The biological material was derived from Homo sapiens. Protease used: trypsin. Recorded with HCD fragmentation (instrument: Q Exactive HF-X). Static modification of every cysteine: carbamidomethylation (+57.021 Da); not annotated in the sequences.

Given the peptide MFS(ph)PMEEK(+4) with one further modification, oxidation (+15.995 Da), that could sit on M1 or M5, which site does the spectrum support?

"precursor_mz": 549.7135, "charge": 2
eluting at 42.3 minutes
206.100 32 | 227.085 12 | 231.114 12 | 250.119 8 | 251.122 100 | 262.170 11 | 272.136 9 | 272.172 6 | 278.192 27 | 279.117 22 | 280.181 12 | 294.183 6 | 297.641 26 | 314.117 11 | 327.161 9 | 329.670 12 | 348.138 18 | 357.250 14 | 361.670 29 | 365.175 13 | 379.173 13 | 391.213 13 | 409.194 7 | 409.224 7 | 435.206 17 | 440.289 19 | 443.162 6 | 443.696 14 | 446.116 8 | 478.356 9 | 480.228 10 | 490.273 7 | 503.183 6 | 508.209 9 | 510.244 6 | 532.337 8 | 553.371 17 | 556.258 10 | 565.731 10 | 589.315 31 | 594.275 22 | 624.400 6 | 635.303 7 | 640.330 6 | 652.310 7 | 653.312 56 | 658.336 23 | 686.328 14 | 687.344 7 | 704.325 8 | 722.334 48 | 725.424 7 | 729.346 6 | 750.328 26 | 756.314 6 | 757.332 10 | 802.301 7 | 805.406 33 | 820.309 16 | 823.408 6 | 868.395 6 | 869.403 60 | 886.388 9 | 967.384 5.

Site assignment: M5 (MFS(ph)PM(ox)EEK(+4)). b2 at 279.117, y5 at 653.312 and y6 at 820.309 can be explained by M5 but not by M1.

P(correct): 0.99
Annotated peaks:
280.181,y2
409.224,y3
556.258,y4
653.312,y5
327.161,y5(2+)
820.309,y6
967.384,y7
279.117,b2
446.116,b3
262.170,y2-H2O
391.213,y3-H2O
589.315,y5-CH4SO
635.303,y5-H2O
722.334,y6-H3PO4
756.314,y6-CH4SO
802.301,y6-H2O
361.670,y6-H3PO4(2+)
869.403,y7-H3PO4
435.206,y7-H3PO4(2+)
348.138,b3-H3PO4
251.122,a2
503.183,int. PM(ox)EE